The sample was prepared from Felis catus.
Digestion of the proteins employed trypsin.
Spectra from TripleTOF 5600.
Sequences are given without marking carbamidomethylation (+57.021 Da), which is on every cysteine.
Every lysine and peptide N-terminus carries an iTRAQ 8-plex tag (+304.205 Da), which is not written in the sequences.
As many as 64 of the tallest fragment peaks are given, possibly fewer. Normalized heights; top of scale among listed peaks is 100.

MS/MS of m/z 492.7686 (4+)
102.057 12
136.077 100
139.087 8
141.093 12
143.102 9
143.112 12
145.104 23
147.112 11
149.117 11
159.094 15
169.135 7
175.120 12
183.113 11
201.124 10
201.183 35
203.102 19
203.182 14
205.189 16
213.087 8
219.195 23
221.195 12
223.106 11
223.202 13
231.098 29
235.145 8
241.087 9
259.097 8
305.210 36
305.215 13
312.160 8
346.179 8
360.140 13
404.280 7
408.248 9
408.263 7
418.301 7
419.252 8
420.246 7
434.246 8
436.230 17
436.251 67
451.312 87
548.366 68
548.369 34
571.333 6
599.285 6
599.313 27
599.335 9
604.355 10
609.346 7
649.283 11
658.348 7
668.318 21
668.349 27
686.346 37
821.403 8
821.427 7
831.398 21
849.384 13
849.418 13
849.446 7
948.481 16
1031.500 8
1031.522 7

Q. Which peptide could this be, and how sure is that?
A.
* MYSYVTEELPK (confidence 99%)

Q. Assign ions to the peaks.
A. {"immonium Y": 136.077, "intact tag": 305.210, "int TEE": 360.140, "a1": 408.263, "b1": 436.251, "y1": 451.312, "y2": 548.369, "b2": 599.313, "a3": 658.348, "b3-H2O": 668.349, "b3": 686.346, "b4-H2O": 831.398, "b4": 849.418, "b5": 948.481, "b6-H2O": 1031.522}

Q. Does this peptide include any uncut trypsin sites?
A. It has none.